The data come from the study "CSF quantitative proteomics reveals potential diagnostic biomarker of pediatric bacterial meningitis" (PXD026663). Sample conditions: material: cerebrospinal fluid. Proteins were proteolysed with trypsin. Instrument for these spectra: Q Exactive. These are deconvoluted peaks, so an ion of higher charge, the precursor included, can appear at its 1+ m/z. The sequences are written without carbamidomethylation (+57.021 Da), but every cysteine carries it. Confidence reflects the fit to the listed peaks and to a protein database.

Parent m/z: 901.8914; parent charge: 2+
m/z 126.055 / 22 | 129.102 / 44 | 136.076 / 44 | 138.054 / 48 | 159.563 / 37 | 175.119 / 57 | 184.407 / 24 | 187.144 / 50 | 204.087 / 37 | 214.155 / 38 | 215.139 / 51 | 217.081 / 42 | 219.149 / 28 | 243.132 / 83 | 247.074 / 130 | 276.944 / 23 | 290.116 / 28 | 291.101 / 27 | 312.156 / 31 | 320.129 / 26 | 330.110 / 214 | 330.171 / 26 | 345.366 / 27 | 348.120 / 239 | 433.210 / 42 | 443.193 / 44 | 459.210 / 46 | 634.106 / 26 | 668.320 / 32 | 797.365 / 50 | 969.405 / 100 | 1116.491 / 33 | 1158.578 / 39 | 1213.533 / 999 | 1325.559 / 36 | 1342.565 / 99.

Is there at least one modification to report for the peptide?
No reportable modification.

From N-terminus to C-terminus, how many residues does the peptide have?
Peptide length = 16 residues.

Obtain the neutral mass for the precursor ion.
The neutral mass is 1801.768 Da, from (m/z − 1.00728) × 2.

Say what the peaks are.
175.119 → y_1
187.144 → internal-TL-CO
215.139 → internal-TL
217.081 → internal-DT
243.132 → internal-LE
247.074 → b_2
320.129 → a_3
330.110 → b_3-H2O
348.120 → b_3
443.193 → b_4-H2O
459.210 → internal-DTLE
668.320 → y_6
797.365 → y_7
969.405 → y_9
1116.491 → y_10
1213.533 → y_11
1325.559 → y_12-NH3
1342.565 → y_12

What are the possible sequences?
MDTLEPFGDEFSGMAR
Reliability: confident, 99%

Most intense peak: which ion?
The ion y_11 gives the peak at m/z 1213.533; it corresponds to the last 11 residues (PFGDEFSGMAR), charge 1+.

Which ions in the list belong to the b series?
b2 and b3.